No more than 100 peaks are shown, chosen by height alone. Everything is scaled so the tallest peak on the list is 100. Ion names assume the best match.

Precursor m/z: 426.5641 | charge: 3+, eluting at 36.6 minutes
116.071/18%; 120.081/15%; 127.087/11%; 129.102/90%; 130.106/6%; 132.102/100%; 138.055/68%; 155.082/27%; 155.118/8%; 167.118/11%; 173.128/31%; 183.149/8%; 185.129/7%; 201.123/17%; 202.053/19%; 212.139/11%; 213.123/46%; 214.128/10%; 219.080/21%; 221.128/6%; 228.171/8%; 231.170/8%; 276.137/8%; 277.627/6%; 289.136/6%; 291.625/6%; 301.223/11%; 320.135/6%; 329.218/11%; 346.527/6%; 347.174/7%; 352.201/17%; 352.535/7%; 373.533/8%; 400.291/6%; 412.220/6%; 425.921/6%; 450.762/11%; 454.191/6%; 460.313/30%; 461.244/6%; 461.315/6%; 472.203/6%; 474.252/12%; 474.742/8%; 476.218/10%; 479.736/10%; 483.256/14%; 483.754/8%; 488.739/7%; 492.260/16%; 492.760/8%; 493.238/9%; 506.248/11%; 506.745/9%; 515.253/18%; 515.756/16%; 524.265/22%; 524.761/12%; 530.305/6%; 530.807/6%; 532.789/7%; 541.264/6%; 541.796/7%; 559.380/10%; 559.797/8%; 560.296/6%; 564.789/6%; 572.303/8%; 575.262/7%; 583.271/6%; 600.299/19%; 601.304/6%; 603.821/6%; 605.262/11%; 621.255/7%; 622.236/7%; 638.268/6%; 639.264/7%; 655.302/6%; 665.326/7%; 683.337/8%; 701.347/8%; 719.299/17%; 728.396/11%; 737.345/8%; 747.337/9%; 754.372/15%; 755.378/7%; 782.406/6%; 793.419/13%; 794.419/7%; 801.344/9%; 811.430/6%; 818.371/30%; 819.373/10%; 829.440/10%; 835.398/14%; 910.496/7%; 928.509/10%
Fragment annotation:
  132.102 y1
  231.170 y2
  460.313 y4
  559.380 y5
  530.305 y9(2+)
  603.821 y10(2+)
  219.080 b2
  347.174 b3
  476.218 b4
  605.262 b5
  719.299 b6
  818.371 b7
  524.265 b9(2+)
  155.082 b2-CH4SO
  412.220 b4-CH4SO
  541.264 b5-CH4SO
  655.302 b6-CH4SO
  754.372 b7-CH4SO
  801.344 b7-NH3
  515.253 b9-H2O(2+)
  564.789 b10-H2O(2+)
  329.218 int VKT
  472.203 int EENV
  461.315 y4+i
  515.756 b9-H2O(2+)+i
  530.807 y9(2+)+i
  755.378 b7-CH4SO+i
  819.373 b7+i
Candidate: AM(ox)KEENVKTVL
Match confidence: 0.99
Modifications: oxidation on M2 | Chemical formula: C54H96N14O19S | Monoisotopic mass: 1276.6697 Da | Precursor error: +0.6 ppm | From protein: Carbamoyl-phosphate synthase [ammonia], mitochondrial (CPS1, P31327) | Organism: Homo sapiens | Precursor neutral mass: 1276.670 Da

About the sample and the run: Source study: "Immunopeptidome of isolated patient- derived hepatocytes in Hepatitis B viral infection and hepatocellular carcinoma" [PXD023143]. The origin of the sample is Homo sapiens. Conditions of this sample: extract: HLA-I bound peptides (immunoprecipitation). No protease step here; the peptides were measured undigested. Note that the data were acquired on Orbitrap Fusion Lumos with HCD fragmentation.